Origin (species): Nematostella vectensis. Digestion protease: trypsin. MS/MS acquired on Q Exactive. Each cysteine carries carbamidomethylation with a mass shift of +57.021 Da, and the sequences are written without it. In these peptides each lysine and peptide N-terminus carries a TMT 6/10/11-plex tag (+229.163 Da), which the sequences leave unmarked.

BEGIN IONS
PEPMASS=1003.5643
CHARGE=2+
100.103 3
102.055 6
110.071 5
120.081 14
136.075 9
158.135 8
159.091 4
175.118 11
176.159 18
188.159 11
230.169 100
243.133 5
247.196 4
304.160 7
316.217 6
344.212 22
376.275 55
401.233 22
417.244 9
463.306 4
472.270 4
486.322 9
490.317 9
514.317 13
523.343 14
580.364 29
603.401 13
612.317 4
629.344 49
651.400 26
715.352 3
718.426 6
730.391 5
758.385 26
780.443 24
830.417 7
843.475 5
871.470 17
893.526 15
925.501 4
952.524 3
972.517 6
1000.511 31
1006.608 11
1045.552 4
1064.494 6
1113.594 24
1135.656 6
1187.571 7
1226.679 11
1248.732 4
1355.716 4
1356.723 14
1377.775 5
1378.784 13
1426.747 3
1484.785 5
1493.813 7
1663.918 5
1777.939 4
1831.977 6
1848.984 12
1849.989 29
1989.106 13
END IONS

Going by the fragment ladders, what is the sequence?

Taking the precursor at m/z 1003.5643 with its charge of 2+, we get a neutral mass of 2005.114 Da.

Beginning at water plus a proton (19.018), read the y ions from the C-terminus:
y1 376.275: +357.257 = K(+229.16)
y2 523.343: +147.068 = F
y3 580.364: +57.021 = G
y4 651.400: +71.036 = A
y5 780.443: +129.043 = E
y6 893.526: +113.083 = L/I
y7 1006.608: +113.082 = L/I
y8 1135.656: +129.048 = E
y9 1248.732: +113.076 = L/I
y10 1377.775: +129.043 = E
Delta (MH+ - last y): 628.35 = a gap, left open

b series | from N-terminus | start H+ (1.007):
b1 344.212: +343.205 = N with the terminal +229.16
b2 401.233: +57.021 = G
b3 514.317: +113.084 = L/I
b4 629.344: +115.027 = D
b5 758.385: +129.041 = E
b6 871.470: +113.085 = L/I
b7 1000.511: +129.041 = E
b8 1113.594: +113.083 = L/I
b9 1226.679: +113.085 = L/I
b10 1355.716: +129.037 = E
b11 1426.747: +71.031 = A
Mass difference, last b ion to MH+ minus H2O: 561.36 = a gap, left open

The matching sequence is NGLDELELIEAGFK, which has a calculated mass of 2005.114 Da. The steps do not tell L from I, so the letters chosen there are not shown by the ladders.

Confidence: secure
Matched peaks:
  102.055 Imm-E
  120.081 Imm-F
  230.169 tag ion
  243.133 internal EL
  316.217 a1+
  344.212 b1+
  376.275 y1+
  401.233 b2+
  486.322 a3+
  514.317 b3+
  523.343 y2+
  580.364 y3+
  612.317 b4-NH3+
  629.344 b4+
  651.400 y4+
  730.391 a5+
  758.385 b5+
  780.443 y5+
  843.475 a6+
  871.470 b6+
  893.526 y6+
  972.517 a7+
  1000.511 b7+
  1006.608 y7+
  1113.594 b8+
  1135.656 y8+
  1226.679 b9+
  1248.732 y9+
  1355.716 b10+
  1377.775 y10+
  1426.747 b11+